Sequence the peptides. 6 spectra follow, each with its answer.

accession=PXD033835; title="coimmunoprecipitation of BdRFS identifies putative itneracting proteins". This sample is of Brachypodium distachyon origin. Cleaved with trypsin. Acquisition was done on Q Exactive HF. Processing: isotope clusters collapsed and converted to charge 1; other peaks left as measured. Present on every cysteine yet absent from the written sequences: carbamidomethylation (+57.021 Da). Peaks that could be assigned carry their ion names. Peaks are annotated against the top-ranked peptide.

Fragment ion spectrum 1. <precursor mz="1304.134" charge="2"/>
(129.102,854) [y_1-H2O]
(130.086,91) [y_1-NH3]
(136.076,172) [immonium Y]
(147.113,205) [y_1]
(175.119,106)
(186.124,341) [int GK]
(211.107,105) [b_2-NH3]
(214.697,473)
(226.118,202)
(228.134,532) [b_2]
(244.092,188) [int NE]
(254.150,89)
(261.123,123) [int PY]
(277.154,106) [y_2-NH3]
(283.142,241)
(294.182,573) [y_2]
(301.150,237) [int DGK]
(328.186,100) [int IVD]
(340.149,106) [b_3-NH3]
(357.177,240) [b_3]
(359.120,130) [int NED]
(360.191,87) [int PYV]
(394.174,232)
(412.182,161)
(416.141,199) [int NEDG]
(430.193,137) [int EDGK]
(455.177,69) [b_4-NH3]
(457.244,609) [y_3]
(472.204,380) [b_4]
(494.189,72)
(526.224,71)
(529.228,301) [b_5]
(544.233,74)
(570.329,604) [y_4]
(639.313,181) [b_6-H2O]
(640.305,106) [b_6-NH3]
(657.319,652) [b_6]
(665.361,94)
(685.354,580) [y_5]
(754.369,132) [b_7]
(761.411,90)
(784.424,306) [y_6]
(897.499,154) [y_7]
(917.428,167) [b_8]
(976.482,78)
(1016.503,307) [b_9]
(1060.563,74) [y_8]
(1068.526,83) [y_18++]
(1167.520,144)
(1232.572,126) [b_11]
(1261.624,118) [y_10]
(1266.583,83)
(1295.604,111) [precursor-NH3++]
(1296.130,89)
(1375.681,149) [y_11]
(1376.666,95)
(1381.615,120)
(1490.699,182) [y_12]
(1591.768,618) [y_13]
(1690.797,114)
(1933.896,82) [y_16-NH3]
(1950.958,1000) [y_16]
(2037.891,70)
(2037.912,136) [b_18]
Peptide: LNEDGKPYVTDNSNYIVDLYFK
Match confidence: very strong
Monoisotopic mass: 2606.2540 Da
Cleavages seen: 19 of 21
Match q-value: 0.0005
Source protein: ribose-5-phosphate isomerase (LOC100840549, I1H368)
Neutral mass: 2606.253 Da

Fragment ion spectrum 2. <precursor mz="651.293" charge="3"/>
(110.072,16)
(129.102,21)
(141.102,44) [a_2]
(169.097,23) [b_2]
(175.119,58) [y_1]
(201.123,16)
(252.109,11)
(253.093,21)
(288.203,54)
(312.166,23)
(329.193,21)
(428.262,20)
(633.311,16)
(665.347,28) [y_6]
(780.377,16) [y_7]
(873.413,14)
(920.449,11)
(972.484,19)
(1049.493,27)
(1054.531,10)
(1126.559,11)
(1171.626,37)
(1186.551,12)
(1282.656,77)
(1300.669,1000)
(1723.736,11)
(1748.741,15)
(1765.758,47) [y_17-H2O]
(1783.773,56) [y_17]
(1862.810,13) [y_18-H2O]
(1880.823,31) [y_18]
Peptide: APPAYGGGRDDDDGGYGRR
Match confidence: strong
Monoisotopic mass: 1950.8569 Da
Cleavages seen: 5 of 18
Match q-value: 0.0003
Source protein: PH domain-containing protein (LOC100824481, I1HC41)
Neutral mass: 1950.857 Da

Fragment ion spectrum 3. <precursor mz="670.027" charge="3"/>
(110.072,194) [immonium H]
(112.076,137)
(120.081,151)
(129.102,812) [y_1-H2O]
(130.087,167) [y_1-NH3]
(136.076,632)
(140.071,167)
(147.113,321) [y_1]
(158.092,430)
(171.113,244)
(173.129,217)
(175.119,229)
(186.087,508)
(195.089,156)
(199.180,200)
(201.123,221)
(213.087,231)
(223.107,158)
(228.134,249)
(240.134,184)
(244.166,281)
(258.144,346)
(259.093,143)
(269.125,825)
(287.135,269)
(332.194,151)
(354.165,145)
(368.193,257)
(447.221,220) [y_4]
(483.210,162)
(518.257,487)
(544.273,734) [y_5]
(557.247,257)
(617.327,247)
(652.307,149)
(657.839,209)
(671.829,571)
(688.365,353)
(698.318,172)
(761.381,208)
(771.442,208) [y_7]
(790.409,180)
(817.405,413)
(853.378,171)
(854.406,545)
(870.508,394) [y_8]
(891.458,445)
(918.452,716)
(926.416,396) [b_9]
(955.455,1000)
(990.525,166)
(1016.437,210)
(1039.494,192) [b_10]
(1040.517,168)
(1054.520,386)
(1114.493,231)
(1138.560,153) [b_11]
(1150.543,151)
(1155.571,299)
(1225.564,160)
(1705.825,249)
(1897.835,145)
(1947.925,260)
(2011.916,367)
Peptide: SMTQHNVGALVVVKPGQDK
Match confidence: strong
Monoisotopic mass: 2007.0571 Da
Cleavages seen: 7 of 18
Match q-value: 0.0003
Source protein: CBS domain-containing protein (LOC100835895, I1GNK1)
Neutral mass: 2007.059 Da

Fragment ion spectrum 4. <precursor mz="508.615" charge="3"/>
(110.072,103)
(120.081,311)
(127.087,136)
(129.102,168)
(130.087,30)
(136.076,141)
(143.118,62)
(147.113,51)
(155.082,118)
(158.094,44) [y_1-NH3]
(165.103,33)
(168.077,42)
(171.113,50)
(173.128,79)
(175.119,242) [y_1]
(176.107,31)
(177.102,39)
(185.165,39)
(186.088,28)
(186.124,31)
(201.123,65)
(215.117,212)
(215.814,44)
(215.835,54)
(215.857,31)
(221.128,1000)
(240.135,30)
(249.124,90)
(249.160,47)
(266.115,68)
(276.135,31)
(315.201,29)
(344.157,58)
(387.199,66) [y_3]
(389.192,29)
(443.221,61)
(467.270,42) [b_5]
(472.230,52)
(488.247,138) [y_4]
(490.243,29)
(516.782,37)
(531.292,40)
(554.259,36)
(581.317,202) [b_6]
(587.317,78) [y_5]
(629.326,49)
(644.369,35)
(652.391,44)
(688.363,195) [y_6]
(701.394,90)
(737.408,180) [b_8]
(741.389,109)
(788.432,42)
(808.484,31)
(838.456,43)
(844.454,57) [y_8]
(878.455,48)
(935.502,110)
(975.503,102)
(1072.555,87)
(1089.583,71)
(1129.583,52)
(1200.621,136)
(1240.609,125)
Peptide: RGPVGNVGVTVTPDR
Match confidence: very strong
Monoisotopic mass: 1522.8216 Da
Cleavages seen: 9 of 14
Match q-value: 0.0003
Source protein: Subtilisin-like protease (BRADI_2g51440v3, A0A0Q3N0I0)
Neutral mass: 1522.823 Da

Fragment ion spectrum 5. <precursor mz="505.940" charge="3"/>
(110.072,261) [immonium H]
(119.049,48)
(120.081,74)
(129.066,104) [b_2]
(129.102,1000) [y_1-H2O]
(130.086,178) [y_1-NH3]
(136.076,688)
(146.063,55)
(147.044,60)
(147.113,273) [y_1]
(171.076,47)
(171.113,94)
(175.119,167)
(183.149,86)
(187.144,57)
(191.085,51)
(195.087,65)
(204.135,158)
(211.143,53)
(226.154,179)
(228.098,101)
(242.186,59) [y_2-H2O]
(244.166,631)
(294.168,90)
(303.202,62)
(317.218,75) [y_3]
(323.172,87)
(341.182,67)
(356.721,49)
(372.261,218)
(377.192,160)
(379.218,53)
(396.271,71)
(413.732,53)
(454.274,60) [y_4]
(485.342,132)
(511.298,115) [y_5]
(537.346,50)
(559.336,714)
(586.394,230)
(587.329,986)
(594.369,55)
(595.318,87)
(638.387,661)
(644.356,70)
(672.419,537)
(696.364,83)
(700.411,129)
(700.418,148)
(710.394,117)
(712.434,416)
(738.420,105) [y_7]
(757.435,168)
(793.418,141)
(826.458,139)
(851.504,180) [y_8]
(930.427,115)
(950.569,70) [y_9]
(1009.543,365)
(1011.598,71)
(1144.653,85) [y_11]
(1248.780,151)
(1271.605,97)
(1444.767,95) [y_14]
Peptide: AGNEGHVLNLGHGIK
Match confidence: strong
Monoisotopic mass: 1514.7954 Da
Cleavages seen: 10 of 14
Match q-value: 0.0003
Source protein: Uroporphyrinogen decarboxylase (LOC100822473, I1H5Q1)
Neutral mass: 1514.798 Da

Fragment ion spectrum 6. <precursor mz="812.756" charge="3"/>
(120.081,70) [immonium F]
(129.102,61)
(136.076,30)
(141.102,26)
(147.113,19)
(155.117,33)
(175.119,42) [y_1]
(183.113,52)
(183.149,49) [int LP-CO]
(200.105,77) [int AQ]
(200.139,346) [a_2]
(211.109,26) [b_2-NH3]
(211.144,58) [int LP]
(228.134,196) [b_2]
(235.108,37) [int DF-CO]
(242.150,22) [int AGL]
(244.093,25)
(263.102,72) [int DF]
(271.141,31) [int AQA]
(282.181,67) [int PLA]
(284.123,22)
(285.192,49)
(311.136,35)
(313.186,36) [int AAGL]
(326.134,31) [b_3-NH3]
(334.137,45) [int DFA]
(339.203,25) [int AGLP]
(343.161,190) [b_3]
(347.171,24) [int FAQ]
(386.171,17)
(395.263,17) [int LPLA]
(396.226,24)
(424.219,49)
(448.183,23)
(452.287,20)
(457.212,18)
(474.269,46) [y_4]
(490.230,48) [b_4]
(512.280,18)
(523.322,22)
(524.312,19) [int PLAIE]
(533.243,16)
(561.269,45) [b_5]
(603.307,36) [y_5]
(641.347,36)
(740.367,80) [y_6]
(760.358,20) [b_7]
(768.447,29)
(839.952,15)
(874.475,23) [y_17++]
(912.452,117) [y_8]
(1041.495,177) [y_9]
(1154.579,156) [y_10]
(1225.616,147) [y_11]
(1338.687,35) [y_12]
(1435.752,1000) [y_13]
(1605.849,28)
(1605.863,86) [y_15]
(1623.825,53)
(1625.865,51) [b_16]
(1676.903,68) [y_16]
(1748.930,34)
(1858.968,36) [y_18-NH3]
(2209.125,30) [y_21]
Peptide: NIDFAQAAGLPLAIETAHEGLER
Match confidence: very strong
Monoisotopic mass: 2435.2445 Da
Cleavages seen: 18 of 22
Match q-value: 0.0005
Source protein: Enoyl reductase (ER) domain-containing protein (LOC100825430, I1I6Q9)
Neutral mass: 2435.246 Da